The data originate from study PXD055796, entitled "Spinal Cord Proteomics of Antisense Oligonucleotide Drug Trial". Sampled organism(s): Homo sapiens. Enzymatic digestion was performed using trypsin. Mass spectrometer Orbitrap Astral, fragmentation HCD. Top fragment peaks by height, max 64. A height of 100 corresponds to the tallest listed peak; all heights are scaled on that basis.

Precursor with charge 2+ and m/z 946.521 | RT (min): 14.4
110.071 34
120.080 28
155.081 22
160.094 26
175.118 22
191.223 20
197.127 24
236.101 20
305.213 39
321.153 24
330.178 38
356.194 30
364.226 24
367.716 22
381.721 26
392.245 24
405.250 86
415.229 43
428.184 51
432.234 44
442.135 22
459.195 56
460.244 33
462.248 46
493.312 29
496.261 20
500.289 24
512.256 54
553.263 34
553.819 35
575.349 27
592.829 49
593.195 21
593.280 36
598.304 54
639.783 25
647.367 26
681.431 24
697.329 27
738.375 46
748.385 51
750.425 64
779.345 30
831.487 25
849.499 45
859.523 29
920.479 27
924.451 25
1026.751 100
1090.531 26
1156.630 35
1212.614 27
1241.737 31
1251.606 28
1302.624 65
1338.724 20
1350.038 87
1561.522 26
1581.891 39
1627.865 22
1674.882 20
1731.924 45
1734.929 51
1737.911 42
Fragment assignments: 175.12 [y1] | 432.23 [y3] | 392.25 [b1] | 305.21 [intact tag]
Match: [+304.2071]-SQMVVQQLLEAWR
Assignment confidence: 90%
Modifications: a TMTpro tag on the N-terminus | Formula: C78[13C]7H139N21[15N]2O23S | Calculated mass: 1891.0310 Da | Protein's organism: Homo sapiens | Observed mass: 1891.027 Da | Stretches of unproven order: Q2-E10, A11-W12